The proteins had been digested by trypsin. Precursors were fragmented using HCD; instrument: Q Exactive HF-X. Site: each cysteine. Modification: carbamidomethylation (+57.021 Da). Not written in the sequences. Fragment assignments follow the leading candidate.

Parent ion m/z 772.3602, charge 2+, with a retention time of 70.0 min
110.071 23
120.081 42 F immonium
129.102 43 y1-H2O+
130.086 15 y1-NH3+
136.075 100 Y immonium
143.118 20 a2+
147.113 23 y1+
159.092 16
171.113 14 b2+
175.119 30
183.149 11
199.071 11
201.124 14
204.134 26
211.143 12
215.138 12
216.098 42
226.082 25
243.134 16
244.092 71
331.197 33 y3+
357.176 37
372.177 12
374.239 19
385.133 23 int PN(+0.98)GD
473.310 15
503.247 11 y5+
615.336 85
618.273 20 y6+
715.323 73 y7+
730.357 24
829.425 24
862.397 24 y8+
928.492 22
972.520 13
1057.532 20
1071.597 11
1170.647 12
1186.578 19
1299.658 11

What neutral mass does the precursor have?
Mass (neutral) 1542.706 Da, computed as (m/z − 1.00728) × 2.

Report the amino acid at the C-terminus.
Lysine [K].

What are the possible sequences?
GIYSNFFPN(+0.98)GDPSK - almost certain

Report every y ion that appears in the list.
y1, y3, y5, y6, y7 and y8.

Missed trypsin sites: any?
None.